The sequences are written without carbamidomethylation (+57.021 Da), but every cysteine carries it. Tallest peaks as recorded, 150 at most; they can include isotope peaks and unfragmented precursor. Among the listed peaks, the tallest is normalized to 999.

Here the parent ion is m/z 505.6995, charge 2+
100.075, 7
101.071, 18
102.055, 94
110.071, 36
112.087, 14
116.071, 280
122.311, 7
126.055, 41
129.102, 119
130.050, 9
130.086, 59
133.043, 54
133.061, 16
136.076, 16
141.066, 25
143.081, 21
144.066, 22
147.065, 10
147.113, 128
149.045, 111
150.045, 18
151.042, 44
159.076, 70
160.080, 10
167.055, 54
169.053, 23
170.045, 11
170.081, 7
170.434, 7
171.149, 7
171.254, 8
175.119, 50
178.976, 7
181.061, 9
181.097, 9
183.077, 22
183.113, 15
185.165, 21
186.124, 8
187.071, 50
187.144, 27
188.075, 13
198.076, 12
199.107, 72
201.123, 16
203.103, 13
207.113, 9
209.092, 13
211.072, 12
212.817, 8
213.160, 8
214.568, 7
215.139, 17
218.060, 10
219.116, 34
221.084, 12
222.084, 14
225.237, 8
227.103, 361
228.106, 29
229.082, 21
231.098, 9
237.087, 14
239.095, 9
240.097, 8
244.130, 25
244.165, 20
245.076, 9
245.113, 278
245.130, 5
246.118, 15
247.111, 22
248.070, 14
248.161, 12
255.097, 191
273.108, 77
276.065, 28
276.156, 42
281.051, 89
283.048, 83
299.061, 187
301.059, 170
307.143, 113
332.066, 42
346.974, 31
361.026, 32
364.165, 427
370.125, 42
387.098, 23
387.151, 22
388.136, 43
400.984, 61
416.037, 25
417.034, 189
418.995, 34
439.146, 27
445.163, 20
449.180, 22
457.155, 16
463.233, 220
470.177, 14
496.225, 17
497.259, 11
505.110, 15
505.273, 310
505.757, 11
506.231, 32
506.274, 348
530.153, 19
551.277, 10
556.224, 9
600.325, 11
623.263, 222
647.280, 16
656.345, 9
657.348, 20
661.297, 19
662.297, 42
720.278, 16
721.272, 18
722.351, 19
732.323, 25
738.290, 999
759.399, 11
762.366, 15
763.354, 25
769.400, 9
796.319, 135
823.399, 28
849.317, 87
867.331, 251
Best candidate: (+42.01)-TEDCVGCK
Posterior probability: 0.80
Alternative assignments: something unlisted (prob. 0.20)
Measured neutral mass: 1009.384 Da
Annotation: y(6) = 738.290; y(3) = 364.165; a(1) = 116.071; a(2) = 245.113; y(7) = 867.331; y(5) = 623.263; y(4) = 463.233; b(2)-H2O = 255.097; y(1) = 147.113; y(1)-H2O = 129.102; y(2) = 307.143; E immonium = 102.055; y(7)-H2O = 849.317; b(2) = 273.108; y(1)-NH3 = 130.086; C(cam) immonium = 133.043; b(3) = 388.136; b(3)-H2O = 370.125; internal DC = 276.065; b(1) = 144.066; b(4)-H2O = 530.153; y(6)-H2O = 720.278; a(2) M+1 = 246.118; internal DC-CO = 248.070; internal GC = 218.060; internal ED = 245.076

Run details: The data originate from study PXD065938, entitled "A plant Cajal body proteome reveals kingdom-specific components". The sample is from Nicotiana benthamiana. Recorded for this sample: material: leaf nuclear fractions and isolated Cajal bodies; extract: fluorescence-activated sorted nuclei and particles, crosslink reversed; method: label-free, Orbitrap Exploris 480, top20 HCD; pooled peak list. Protease for the digest: trypsin. These are deconvoluted peaks, so an ion of higher charge, the precursor included, can appear at its 1+ m/z.